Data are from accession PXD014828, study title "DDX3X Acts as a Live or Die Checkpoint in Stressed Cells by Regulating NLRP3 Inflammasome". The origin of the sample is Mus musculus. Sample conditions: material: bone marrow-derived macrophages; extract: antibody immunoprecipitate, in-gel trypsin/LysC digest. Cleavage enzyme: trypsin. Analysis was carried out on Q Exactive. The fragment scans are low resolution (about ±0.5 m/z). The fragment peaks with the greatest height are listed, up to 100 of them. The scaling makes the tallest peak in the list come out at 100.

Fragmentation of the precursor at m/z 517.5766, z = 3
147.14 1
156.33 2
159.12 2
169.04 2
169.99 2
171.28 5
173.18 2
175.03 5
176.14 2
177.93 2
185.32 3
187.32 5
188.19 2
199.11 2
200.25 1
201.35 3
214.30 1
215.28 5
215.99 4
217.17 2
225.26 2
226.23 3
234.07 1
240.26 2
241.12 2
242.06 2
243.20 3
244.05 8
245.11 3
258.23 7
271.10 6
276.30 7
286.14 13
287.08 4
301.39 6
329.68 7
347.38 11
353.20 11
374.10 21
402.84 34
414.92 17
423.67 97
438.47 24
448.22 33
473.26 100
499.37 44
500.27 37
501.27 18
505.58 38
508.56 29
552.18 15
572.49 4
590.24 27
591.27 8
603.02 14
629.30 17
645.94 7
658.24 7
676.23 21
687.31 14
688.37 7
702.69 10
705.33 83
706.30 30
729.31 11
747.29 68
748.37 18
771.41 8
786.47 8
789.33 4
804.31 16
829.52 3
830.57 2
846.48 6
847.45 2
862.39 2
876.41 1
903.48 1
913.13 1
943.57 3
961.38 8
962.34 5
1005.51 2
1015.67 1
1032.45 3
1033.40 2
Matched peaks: 448.22 [y4+], 590.24 [y6+ +AA], 705.33 [y7+ +D], 353.20 [y7++], 804.31 [y8+ +V], 402.84 [y8++], 438.47 [y9++ +A], 244.05 [b2+ +[Carbamidomethyl]-GE], 676.23 [b6+], 747.29 [b7+ +A], 374.10 [b7++], 846.48 [b8+ +V], 423.67 [b8++], 961.38 [b9+ +D], 1032.45 [b10+ +A], 552.18 [b11++ +A], 603.02 [b12++ +T], 702.69 [b14++ +AE], 687.31 [y7-H2O+], 658.24 [b6-H2O+], 729.31 [b7-H2O+], 414.92 [b8-H2O++], 629.30 [b13-H2O++], 215.99 [a2+], 591.27 [y6+ 13C], 688.37 [y7-H2O+ 13C], 706.30 [y7+ 13C], 748.37 [b7+ 13C], 847.45 [b8+ 13C], 962.34 [b9+ 13C], 1033.40 [b10+ 13C]
Proposed sequence: [Carbamidomethyl]-GETTTEAVDAATAEK
Confidence in the match: about even, 45%
Lower-ranked matches: GETTTE[Carbamidomethyl]AVDAATAEK - less likely, 20%; GE[Carbamidomethyl]TTTEAVDAATAEK - less likely, 10%
Precursor neutral mass: 1549.708 Da